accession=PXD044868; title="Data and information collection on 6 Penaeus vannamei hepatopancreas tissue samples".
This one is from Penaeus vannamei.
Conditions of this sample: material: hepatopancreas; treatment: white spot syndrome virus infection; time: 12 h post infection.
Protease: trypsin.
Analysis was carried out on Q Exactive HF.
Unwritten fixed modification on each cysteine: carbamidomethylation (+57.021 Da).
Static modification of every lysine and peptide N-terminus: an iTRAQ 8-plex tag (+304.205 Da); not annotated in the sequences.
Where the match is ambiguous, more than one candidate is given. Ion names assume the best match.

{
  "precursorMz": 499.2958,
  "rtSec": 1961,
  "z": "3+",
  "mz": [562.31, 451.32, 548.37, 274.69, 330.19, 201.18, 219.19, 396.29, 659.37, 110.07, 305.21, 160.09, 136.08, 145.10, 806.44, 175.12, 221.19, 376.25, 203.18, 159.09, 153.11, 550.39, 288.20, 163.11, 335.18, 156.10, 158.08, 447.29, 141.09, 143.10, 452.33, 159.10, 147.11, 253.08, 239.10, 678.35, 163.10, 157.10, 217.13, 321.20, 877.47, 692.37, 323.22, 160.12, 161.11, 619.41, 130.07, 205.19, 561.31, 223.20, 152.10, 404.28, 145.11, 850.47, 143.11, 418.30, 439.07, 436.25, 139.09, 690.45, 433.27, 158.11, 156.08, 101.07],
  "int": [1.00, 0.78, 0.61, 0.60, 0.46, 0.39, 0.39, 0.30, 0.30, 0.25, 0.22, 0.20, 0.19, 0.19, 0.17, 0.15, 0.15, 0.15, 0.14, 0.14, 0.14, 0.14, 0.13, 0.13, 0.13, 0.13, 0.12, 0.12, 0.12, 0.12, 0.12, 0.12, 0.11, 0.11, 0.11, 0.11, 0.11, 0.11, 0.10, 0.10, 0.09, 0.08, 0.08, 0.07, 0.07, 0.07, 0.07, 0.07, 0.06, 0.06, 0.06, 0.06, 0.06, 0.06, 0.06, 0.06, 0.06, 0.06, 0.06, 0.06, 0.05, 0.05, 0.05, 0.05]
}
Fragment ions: 451.32: y1+ +K | 548.37: y2+ +P | 274.69: y2++ | 619.41: y3+ +A | 690.45: y4+ +A | 376.25: b1+ +A | 447.29: b2+ +A | 562.31: b3+ +D | 659.37: b4+ +P | 806.44: b5+ +F | 877.47: b6+ +A
Candidate sequences:
1) AADPFAAPK (very high)
PTMs: only the fixed ones; Elemental formula: C55[13C]14H110N16[15N]2O18; Precursor mass error: -0.0 ppm; Share of listed intensity explained: 37%; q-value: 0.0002; Protein's organism: Penaeus vannamei